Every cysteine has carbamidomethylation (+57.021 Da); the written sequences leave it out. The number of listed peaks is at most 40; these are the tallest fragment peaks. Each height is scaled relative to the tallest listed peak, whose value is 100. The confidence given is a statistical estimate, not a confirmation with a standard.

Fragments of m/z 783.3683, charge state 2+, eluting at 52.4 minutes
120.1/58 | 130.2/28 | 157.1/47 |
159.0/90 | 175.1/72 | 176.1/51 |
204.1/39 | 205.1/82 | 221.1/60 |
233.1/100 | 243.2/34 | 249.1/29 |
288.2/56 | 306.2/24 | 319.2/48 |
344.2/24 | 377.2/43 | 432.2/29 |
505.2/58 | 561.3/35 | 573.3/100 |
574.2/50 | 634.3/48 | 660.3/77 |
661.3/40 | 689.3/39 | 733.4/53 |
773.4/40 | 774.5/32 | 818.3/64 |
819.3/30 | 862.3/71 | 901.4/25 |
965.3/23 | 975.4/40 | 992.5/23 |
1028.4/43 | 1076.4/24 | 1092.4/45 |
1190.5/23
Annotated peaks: 175.1 y1, 377.2 y3, 573.3 y5, 660.3 y6, 773.4 y7, 249.1 b2, 157.1 y1-18, 344.2 b3-18, 975.4 b9-18, 221.1 a2, 634.3 a6, 574.2 y5 M+1, 661.3 y6 M+1
Peptide: TM[Oxidation]LEGNMLSPVSDR (tentative) or TMLEGNM[Oxidation]LSPVSDR (doubtful)
The doubt is over which residue is modified.
Protein match: Uncharacterized protein (SPN3US_0243, G5DEY6) | Location: 216-229

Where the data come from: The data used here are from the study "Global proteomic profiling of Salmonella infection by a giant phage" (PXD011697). The biological source of the sample is Salmonella phage SPN3US. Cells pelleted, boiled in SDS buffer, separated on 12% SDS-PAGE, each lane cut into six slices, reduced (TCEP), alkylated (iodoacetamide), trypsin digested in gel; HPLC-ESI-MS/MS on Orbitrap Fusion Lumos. Recorded for this sample: material: cells; medium: M9CA medium with glucose. The proteins were cleaved with trypsin. The mass spectrometer was Orbitrap Fusion Lumos. Expect fragment mass errors of up to 0.5 m/z.